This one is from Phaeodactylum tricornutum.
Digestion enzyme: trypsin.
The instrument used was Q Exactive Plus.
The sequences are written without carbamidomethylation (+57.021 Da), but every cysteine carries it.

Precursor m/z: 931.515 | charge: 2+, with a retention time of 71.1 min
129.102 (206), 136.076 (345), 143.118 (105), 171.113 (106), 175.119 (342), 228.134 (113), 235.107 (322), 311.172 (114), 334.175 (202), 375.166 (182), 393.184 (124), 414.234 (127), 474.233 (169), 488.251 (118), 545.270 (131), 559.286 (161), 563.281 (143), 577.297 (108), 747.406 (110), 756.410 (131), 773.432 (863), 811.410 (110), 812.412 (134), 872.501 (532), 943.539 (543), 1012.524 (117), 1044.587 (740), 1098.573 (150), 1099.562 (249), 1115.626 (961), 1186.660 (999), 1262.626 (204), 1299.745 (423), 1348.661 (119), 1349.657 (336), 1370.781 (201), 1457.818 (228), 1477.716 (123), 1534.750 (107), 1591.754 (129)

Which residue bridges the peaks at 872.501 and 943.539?
Gap: 71.038 | Match: alanine (A) | Residue mass: 71.037

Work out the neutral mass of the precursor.
Result 1861.015 Da; calc: (m/z − 1.00728) × 2.

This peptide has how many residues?
Residues: 19.

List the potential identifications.
YAVASALAATAVPALVMSR, probability 99%

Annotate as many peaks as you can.
- 136.076: imm(Y)
- 143.118: int. AV-CO
- 171.113: int. AV
- 175.119: y1
- 235.107: b2
- 334.175: b3
- 474.233: b5-H2O
- 545.270: b6-H2O
- 563.281: b6
- 747.406: b8
- 756.410: y7-NH3
- 773.432: y7
- 872.501: y8
- 943.539: y9
- 1044.587: y10
- 1115.626: y11
- 1186.660: b13
- 1299.745: y13
- 1370.781: b15
- 1457.818: y15

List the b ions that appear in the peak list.
b2, b3, b6, b8, b13 and b15.

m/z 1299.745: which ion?
Peak m/z 1299.745 -> y13: the last 13 residues (LAATAVPALVMSR), charge 1+.

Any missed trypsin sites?
No, none.